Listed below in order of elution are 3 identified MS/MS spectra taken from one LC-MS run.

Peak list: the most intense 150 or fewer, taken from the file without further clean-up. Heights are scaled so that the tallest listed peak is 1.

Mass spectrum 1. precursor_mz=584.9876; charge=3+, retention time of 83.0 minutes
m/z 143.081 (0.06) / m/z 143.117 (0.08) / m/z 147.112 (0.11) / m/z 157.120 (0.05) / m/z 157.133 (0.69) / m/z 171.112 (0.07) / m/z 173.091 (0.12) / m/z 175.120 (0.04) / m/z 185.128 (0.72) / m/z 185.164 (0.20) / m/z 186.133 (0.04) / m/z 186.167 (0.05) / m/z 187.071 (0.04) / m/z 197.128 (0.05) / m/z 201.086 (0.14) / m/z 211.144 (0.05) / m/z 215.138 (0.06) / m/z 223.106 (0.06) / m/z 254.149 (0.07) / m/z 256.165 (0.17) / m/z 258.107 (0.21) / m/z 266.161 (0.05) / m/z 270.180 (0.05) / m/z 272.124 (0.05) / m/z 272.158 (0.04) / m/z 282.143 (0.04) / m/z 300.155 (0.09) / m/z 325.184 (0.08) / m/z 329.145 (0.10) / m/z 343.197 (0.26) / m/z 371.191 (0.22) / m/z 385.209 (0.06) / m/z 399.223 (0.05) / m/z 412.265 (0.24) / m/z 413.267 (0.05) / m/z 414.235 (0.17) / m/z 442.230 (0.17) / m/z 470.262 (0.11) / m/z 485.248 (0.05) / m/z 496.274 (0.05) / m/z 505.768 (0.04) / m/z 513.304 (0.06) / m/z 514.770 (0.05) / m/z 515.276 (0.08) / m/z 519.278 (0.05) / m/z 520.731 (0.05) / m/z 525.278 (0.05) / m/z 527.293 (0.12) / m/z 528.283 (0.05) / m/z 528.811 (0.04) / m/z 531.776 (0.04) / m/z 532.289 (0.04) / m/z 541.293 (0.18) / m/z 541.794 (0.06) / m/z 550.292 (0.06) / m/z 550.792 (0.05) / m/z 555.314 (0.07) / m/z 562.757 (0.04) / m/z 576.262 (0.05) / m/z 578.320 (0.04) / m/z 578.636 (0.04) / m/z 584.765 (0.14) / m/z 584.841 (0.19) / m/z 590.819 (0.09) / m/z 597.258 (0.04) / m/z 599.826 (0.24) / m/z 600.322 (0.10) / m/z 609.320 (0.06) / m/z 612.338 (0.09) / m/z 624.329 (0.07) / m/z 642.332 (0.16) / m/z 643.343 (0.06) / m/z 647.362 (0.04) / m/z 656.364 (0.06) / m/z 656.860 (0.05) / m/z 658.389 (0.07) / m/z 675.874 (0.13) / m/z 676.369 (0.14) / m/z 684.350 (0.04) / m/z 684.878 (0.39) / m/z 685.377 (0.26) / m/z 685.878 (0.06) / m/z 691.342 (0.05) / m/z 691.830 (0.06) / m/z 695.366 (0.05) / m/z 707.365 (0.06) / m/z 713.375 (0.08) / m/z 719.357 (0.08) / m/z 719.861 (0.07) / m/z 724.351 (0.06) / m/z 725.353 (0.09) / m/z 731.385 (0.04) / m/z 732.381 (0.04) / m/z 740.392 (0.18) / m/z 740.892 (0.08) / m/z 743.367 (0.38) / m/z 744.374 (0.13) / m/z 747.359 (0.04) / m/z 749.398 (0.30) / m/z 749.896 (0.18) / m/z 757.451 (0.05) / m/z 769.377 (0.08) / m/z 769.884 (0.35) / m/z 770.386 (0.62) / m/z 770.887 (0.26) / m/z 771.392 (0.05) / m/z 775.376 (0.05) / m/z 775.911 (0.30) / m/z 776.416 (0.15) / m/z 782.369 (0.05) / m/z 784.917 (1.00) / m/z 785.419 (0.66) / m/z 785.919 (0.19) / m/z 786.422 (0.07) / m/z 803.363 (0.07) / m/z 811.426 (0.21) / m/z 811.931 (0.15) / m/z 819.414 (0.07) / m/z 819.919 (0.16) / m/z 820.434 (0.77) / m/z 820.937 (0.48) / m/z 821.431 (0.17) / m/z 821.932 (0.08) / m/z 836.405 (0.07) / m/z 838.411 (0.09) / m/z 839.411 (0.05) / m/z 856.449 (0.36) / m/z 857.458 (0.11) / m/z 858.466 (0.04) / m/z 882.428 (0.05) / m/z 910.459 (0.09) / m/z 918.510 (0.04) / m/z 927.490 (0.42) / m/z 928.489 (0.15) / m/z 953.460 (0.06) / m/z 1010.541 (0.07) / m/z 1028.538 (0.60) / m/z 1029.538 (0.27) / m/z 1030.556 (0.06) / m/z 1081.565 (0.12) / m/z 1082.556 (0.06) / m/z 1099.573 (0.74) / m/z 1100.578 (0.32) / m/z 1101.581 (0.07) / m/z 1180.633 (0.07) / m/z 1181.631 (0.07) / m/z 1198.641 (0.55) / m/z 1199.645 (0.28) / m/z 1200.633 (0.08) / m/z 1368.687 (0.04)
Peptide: IAAEGIVATALTDDHKK
Match probability: 99%
Other candidates: -
Error: -0.5 ppm; Stretches of unproven order: T12-D13, H15-K16
Fragment ions:
m/z 143.081: int AA
m/z 143.117: int GI-CO
m/z 147.112: y1
m/z 157.133: a2
m/z 171.112: int GI
m/z 173.091: int AT
m/z 185.128: b2
m/z 186.133: b2 isotope
m/z 187.071: int EG
m/z 197.128: int LT-H2O
m/z 201.086: int AE
m/z 215.138: int LT
m/z 254.149: int VAT-H2O
m/z 256.165: b3
m/z 258.107: int AEG
m/z 266.161: int HK
m/z 270.180: int GIV
m/z 272.124: int AAE
m/z 272.158: int VAT
m/z 282.143: int EGI-H2O
m/z 300.155: int EGI
m/z 329.145: int AAEG
m/z 343.197: int VATA
m/z 371.191: int AEGI
m/z 385.209: b4
m/z 399.223: int EGIV
m/z 412.265: y3
m/z 413.267: y3 isotope
m/z 414.235: a5
m/z 442.230: b5
m/z 505.768: y9-H2O++
m/z 514.770: y9++
m/z 527.293: y4
m/z 541.293: y10-H2O++
m/z 541.794: y10-H2O++ isotope
m/z 550.292: y10++
m/z 550.792: y10++ isotope
m/z 555.314: b6
m/z 590.819: y11-H2O++
m/z 599.826: y11++
m/z 647.362: y12-H2O++
m/z 656.364: y12++
m/z 656.860: y12++ isotope
m/z 675.874: y13-H2O++
m/z 676.369: y13-NH3++
m/z 684.878: y13++
m/z 685.377: y13++ isotope
m/z 685.878: y13++ 2nd isotope
m/z 725.353: y6-H2O
m/z 740.392: y14-H2O++
m/z 740.892: y14-H2O++ isotope
m/z 743.367: y6
m/z 744.374: y6 isotope
m/z 749.398: y14++
m/z 749.896: y14++ isotope
m/z 775.911: y15-H2O++
m/z 776.416: y15-H2O++ isotope
m/z 784.917: y15++
m/z 785.419: y15++ isotope
m/z 785.919: y15++ 2nd isotope
m/z 786.422: y15++ 3rd isotope
m/z 811.426: y16-H2O++
m/z 811.931: y16-H2O++ isotope
m/z 820.434: y16++
m/z 820.937: y16++ isotope
m/z 821.431: y16++ 2nd isotope
m/z 821.932: y16++ 3rd isotope
m/z 856.449: y7
m/z 857.458: y7 isotope
m/z 858.466: y7 2nd isotope
m/z 910.459: y8-NH3
m/z 927.490: y8
m/z 928.489: y8 isotope
m/z 1028.538: y9
m/z 1029.538: y9 isotope
m/z 1081.565: y10-H2O
m/z 1099.573: y10
m/z 1100.578: y10 isotope
m/z 1101.581: y10 2nd isotope
m/z 1180.633: y11-H2O
m/z 1181.631: y11-NH3
m/z 1198.641: y11
m/z 1199.645: y11 isotope

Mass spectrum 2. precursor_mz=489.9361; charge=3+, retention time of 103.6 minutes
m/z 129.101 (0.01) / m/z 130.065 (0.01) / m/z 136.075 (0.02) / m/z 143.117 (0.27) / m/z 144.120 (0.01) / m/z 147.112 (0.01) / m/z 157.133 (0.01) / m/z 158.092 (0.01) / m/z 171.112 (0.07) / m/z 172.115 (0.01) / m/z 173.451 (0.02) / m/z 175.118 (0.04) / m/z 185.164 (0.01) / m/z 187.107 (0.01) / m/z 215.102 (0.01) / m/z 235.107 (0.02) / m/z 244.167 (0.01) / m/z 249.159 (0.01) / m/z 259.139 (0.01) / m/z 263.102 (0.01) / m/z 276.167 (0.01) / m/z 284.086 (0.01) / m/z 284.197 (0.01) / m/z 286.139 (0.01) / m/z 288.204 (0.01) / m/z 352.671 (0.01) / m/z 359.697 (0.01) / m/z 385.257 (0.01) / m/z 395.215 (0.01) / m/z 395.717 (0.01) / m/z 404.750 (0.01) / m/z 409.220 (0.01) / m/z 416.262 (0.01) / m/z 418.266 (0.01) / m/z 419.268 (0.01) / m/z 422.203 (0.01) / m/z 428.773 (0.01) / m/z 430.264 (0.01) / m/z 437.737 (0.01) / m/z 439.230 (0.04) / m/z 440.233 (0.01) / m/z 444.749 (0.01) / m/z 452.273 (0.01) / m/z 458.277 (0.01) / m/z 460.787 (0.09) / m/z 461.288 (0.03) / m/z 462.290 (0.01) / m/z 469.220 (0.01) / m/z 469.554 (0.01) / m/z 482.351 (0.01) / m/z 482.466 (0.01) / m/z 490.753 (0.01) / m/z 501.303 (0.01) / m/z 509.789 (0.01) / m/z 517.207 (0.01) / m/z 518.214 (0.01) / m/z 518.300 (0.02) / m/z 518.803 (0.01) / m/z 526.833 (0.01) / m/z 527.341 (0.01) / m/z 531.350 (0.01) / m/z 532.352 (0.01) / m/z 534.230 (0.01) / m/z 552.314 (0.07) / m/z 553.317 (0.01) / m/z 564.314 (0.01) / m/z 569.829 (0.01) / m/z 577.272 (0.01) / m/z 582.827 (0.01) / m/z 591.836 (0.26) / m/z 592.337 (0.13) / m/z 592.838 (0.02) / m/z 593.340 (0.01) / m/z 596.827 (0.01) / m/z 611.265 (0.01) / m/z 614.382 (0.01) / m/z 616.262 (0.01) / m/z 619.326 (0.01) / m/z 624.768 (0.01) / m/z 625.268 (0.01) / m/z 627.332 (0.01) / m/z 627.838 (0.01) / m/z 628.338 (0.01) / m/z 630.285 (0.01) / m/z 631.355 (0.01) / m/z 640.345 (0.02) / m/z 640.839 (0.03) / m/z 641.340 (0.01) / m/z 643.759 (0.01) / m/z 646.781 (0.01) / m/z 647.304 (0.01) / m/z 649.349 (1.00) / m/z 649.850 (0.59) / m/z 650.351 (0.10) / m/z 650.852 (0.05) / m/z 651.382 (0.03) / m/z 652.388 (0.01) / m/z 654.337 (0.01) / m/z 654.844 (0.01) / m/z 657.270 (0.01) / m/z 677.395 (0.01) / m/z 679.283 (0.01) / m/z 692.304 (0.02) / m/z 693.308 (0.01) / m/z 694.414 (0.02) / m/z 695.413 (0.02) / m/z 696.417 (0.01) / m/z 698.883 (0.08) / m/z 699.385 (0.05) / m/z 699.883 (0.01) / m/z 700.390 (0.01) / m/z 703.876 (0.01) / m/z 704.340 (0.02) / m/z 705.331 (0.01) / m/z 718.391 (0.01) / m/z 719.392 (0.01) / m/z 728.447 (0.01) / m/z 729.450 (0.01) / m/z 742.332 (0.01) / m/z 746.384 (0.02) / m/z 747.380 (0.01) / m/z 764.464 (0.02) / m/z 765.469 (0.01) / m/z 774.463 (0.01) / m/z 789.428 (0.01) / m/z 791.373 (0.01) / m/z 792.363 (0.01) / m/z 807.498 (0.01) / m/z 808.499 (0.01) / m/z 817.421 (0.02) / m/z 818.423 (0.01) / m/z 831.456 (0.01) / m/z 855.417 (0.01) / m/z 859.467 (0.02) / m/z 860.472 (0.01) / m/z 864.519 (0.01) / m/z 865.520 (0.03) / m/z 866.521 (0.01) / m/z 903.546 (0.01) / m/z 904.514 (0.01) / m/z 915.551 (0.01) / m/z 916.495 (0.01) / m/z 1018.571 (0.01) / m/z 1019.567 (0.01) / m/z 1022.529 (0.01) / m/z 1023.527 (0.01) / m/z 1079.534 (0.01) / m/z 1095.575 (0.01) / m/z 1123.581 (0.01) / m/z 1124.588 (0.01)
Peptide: AVDFDRIVLYTR
Match probability: 99%
Other candidates: -
Error: -1.2 ppm; Source protein: Carbohydrate-binding protein (CLOSTASPAR_04511, C0D5G5); Stretches of unproven order: none
Fragment ions:
m/z 136.075: Y immonium
m/z 143.117: a2
m/z 144.120: a2 isotope
m/z 158.092: y1-NH3
m/z 171.112: b2
m/z 172.115: b2 isotope
m/z 175.118: y1
m/z 187.107: int VD-CO
m/z 215.102: int VD
m/z 235.107: int DF-CO
m/z 259.139: y2-NH3
m/z 263.102: int DF
m/z 276.167: y2
m/z 286.139: b3
m/z 352.671: b6++
m/z 422.203: y3-NH3
m/z 439.230: y3
m/z 440.233: y3 isotope
m/z 452.273: y7-NH3++
m/z 460.787: y7++
m/z 461.288: y7++ isotope
m/z 509.789: y8-NH3++
m/z 518.300: y8++
m/z 518.803: y8++ isotope
m/z 534.230: int DFDR
m/z 552.314: y4
m/z 553.317: y4 isotope
m/z 582.827: y9-H2O++
m/z 591.836: y9++
m/z 592.337: y9++ isotope
m/z 592.838: y9++ 2nd isotope
m/z 593.340: y9++ 3rd isotope
m/z 596.827: b10++
m/z 640.345: y10-H2O++
m/z 640.839: y10-NH3++
m/z 641.340: y10-NH3++ isotope
m/z 649.349: y10++
m/z 649.850: y10++ isotope
m/z 650.351: y10++ 2nd isotope
m/z 650.852: y10++ 3rd isotope
m/z 651.382: y5
m/z 652.388: y5 isotope
m/z 698.883: y11++
m/z 699.385: y11++ isotope
m/z 699.883: y11++ 2nd isotope
m/z 700.390: y11++ 3rd isotope
m/z 704.340: b6
m/z 764.464: y6
m/z 765.469: y6 isotope
m/z 789.428: a7
m/z 817.421: b7
m/z 818.423: b7 isotope
m/z 903.546: y7-NH3
m/z 916.495: b8
m/z 1018.571: y8-NH3
m/z 1019.567: y8-NH3 isotope

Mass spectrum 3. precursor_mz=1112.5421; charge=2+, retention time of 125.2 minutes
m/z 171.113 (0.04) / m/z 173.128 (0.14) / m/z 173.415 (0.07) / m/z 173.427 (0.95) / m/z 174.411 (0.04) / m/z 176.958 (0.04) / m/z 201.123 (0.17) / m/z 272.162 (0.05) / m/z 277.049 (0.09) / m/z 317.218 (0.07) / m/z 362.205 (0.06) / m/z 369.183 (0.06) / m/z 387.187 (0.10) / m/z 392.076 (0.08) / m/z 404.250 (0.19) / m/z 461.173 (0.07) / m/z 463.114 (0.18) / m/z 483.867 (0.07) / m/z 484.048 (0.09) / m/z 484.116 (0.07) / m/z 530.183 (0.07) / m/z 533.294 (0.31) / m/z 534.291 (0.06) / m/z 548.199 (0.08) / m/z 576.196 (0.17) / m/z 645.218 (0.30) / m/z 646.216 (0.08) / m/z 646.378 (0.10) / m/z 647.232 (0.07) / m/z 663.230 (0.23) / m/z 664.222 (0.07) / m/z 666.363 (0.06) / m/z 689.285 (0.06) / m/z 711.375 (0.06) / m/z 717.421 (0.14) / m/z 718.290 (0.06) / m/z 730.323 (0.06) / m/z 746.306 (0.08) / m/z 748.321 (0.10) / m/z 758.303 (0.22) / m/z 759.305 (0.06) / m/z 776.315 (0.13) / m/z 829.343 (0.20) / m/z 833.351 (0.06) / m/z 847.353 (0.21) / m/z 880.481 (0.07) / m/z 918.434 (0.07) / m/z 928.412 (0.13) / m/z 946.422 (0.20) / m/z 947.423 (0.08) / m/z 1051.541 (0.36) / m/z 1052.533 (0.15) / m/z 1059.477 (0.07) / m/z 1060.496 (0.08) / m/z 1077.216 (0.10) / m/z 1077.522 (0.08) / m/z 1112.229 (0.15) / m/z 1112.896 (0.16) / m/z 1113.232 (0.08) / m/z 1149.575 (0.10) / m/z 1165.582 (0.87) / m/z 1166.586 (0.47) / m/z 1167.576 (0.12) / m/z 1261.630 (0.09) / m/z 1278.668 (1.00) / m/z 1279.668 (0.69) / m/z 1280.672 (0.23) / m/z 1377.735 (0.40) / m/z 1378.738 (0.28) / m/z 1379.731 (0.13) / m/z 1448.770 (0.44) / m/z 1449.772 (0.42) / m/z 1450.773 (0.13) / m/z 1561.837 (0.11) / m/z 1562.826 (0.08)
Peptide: SLADC[+58.0055]DIAVINGNYAIESGLK
Match probability: 90%
Other candidates: -
Source protein: NLPA lipoprotein (CLOSTASPAR_03653, C0D313)
Fragment ions:
m/z 171.113: int AV
m/z 173.128: a2
m/z 201.123: b2
m/z 272.162: b3
m/z 277.049: int DC[+58.0055]
m/z 317.218: y3
m/z 369.183: b4-H2O
m/z 387.187: b4
m/z 392.076: int DC[+58.0055]D
m/z 404.250: y4
m/z 461.173: int LADC[+58.0055]
m/z 463.114: int ADC[+58.0055]D
m/z 530.183: b5-H2O
m/z 533.294: y5
m/z 548.199: b5
m/z 645.218: b6-H2O
m/z 646.216: b6-H2O isotope
m/z 646.378: y6
m/z 663.230: b6
m/z 717.421: y7
m/z 748.321: a7
m/z 758.303: b7-H2O
m/z 759.305: b7-H2O isotope
m/z 776.315: b7
m/z 829.343: b8-H2O
m/z 847.353: b8
m/z 880.481: y8
m/z 928.412: b9-H2O
m/z 946.422: b9
m/z 947.423: b9 isotope
m/z 1051.541: y10
m/z 1165.582: y11
m/z 1166.586: y11 isotope
m/z 1261.630: y12-NH3
m/z 1278.668: y12
m/z 1279.668: y12 isotope
m/z 1280.672: y12 2nd isotope
m/z 1377.735: y13
m/z 1378.738: y13 isotope
m/z 1379.731: y13 2nd isotope
m/z 1448.770: y14
m/z 1449.772: y14 isotope
m/z 1450.773: y14 2nd isotope
m/z 1561.837: y15

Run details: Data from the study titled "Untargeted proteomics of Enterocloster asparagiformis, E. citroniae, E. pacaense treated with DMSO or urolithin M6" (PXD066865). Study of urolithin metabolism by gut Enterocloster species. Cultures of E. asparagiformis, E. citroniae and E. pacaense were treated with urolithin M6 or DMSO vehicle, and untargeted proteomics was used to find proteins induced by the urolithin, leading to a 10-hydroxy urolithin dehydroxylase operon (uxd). Experimental condition: material: cell lysate; treatment: vehicle (DMSO); time: 4 h. The proteins were cleaved with trypsin. Run on Orbitrap Fusion.